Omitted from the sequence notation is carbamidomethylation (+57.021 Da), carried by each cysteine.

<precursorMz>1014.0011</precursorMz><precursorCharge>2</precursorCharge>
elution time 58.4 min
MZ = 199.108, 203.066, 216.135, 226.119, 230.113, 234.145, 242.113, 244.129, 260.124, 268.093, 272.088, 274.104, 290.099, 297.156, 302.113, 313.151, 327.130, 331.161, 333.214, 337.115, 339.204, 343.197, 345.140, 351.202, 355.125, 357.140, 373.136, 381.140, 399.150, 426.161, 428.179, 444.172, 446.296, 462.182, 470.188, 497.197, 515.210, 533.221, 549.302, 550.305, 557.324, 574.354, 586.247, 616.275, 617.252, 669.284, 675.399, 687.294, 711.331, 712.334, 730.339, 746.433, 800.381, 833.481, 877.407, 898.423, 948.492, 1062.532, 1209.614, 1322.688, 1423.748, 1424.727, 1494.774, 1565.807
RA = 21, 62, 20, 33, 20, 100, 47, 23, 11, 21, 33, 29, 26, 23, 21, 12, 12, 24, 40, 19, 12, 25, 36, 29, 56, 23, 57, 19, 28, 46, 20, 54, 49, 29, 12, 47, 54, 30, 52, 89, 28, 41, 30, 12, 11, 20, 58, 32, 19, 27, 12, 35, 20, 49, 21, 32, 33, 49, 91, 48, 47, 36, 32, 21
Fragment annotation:
ion	m/z
b2	203.066
y2-H2O	216.135
int. TAA-H2O	226.119
int. TQ	230.113
y2	234.145
int. STA-H2O	242.113
int. TAA	244.129
int. STA	260.124
b3-H2O	272.088
int. DSA	274.104
b3	290.099
int. STAA	331.161
y3	333.214
int. TQL	343.197
b4-H2O	373.136
b5-H2O	444.172
y4	446.296
b5	462.182
b6-H2O	515.210
b6	533.221
y5-NH3	557.324
y5	574.354
b7-H2O	586.247
y6	675.399
b8-H2O	687.294
y7	746.433
b9-H2O	800.381
y8	833.481
y9	948.492
y10	1062.532
y11	1209.614
y12	1322.688
y13	1423.748
y14	1494.774
y15	1565.807
Ranked matches:
- SDSTAAATLFNDSATQLVSK (99%)
Mods: none
Theoretical neutral mass: 2025.9855 Da
Cleavages seen: 16 of 19
Species: Leishmania mexicana
Measured neutral mass: 2025.988 Da
Order not fixed by the main ion series: S1-D2, T4-A5, S19-K20

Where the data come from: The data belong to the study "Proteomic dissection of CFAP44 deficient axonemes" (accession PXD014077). The material is from Leishmania mexicana MHOM/GT/2001/U1103. Cleaved with trypsin. The measurements used Q Exactive as the mass spectrometer and HCD for fragmentation.